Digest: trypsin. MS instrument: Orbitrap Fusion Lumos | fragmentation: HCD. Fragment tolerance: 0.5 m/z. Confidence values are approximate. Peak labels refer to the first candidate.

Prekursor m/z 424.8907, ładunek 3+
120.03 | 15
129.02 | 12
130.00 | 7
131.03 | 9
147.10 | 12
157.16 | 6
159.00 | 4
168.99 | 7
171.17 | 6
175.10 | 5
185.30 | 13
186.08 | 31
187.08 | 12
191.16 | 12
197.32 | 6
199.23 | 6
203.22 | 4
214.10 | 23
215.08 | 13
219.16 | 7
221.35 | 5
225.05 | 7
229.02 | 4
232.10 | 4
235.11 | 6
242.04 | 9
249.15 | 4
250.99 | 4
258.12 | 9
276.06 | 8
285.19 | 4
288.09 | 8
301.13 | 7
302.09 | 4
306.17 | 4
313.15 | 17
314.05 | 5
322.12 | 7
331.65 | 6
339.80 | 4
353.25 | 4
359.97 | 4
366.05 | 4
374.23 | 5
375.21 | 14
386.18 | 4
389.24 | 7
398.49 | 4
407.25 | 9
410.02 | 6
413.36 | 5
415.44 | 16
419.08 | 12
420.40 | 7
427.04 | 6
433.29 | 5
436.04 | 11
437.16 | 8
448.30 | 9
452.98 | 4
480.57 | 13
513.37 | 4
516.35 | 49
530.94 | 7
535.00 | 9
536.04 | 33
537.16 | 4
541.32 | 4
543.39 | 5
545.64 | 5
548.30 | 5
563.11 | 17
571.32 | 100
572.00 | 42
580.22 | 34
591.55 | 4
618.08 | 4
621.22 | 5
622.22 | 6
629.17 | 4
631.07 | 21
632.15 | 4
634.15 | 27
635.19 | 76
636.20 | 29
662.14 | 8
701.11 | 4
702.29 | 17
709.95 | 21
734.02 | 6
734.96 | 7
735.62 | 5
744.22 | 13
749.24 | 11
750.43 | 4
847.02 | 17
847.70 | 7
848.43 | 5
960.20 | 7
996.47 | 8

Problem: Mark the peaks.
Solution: y10-H2O++ 571.32; y9++ 516.35; y10++ 580.22; y6 or b6 709.95; y7 847.02; b5 or y5 563.11; imm. F 120.03; y8++ 480.57; y1 147.10; b2 242.04; y2 276.06; y8 960.20

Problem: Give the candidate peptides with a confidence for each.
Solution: IQAIHFDATEK 99%

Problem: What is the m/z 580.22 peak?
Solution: Identity of m/z 580.22: y10++ - the last 10 residues (QAIHFDATEK), charge 2+.

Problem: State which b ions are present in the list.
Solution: b2.

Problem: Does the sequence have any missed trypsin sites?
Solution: None were missed.